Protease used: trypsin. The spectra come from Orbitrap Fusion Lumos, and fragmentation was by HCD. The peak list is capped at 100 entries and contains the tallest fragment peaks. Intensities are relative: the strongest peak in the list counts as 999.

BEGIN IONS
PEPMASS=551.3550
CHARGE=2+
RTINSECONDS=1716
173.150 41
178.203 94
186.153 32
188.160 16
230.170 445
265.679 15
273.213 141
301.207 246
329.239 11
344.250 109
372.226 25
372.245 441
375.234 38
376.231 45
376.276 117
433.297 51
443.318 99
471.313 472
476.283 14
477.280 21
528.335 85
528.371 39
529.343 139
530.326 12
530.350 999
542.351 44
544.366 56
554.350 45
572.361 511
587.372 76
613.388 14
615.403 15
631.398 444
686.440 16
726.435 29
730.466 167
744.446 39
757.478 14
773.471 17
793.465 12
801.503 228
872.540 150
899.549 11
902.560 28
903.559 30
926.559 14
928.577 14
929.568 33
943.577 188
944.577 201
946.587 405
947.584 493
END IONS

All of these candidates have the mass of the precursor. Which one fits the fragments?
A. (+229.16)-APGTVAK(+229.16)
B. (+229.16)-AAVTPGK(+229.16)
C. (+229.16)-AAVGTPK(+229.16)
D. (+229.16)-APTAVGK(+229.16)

The answer is B. Matched ions (b and y): 4 for A, 11 for B, 9 for C and 5 for D.

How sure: 99%
Explained peaks: 230.170 [whole tag], 273.213 [a_1], 301.207 [b_1], 344.250 [a_2], 372.245 [b_2], 376.276 [y_1], 433.297 [y_2], 443.318 [a_3], 471.313 [b_3], 530.350 [y_3], 542.351 [precursor-H2O^2], 544.366 [a_4], 554.350 [b_4-H2O], 572.361 [b_4], 613.388 [y_4-H2O], 631.398 [y_4], 726.435 [b_6], 730.466 [y_5], 801.503 [y_6]